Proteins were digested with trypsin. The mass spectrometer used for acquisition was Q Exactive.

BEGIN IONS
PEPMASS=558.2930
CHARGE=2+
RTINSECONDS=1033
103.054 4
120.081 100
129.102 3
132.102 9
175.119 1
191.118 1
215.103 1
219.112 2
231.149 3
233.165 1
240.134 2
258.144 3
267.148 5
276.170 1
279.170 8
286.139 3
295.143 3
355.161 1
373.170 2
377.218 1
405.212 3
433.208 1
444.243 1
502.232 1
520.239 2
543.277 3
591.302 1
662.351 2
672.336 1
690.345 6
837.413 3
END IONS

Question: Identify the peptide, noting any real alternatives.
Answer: KEDVAFFFL, probability 0.99

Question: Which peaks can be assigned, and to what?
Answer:
132.102	y1
279.170	y2
258.144	b2
373.170	b3
543.277	b5
690.345	b6
837.413	b7
240.134	b2-18
355.161	b3-18
672.336	b6-18
662.351	a6
191.118	int AF-28
215.103	int DV
219.112	int AF
267.148	int FF-28
286.139	int DVA
295.143	int FF
433.208	int DVAF
120.081	immonium F